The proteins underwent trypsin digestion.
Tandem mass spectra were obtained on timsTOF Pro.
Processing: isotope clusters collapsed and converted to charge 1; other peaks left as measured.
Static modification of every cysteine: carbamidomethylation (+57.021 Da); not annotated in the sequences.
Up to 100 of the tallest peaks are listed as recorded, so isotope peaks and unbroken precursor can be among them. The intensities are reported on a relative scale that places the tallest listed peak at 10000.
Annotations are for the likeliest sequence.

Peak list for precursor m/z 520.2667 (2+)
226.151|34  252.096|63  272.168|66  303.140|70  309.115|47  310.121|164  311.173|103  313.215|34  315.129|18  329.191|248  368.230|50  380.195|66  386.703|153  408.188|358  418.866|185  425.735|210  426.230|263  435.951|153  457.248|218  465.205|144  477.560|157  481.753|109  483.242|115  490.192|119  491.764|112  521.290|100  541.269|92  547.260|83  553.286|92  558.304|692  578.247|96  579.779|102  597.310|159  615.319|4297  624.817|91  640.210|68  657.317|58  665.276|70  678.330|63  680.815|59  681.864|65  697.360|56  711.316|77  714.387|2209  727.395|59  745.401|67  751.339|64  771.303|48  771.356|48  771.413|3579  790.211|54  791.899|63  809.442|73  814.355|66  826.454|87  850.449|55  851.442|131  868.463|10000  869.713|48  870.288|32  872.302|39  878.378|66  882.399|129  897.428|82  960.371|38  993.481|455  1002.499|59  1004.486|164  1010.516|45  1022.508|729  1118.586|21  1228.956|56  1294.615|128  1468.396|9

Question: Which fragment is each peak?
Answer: 272.168 [y2], 329.191 [y3], 457.248 [y4], 558.304 [y5], 615.319 [y6], 714.387 [y7], 771.413 [y8], 868.463 [y9], 491.764 [y10^2], 541.269 [y5-NH3], 597.310 [y6-H2O], 697.360 [y7-NH3], 850.449 [y9-H2O], 851.442 [y9-NH3], 425.735 [y9-H2O^2], 426.230 [y9-NH3^2], 483.242 [y10-NH3^2], 252.096 [b3-NH3], 309.115 [b4-NH3], 408.188 [b5-NH3], 465.205 [b6-NH3], 751.339 [b9-NH3], 311.173 [internal-PGVG]

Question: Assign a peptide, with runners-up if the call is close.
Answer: GNPGVGTQGPR, 99%

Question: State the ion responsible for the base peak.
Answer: The signal at m/z 868.463 corresponds to y9, namely the last 9 residues (PGVGTQGPR), charge 1+.

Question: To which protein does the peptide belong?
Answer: Collagen alpha-1(XIV) chain (COL14A1, Q05707), residues 1702 to 1712.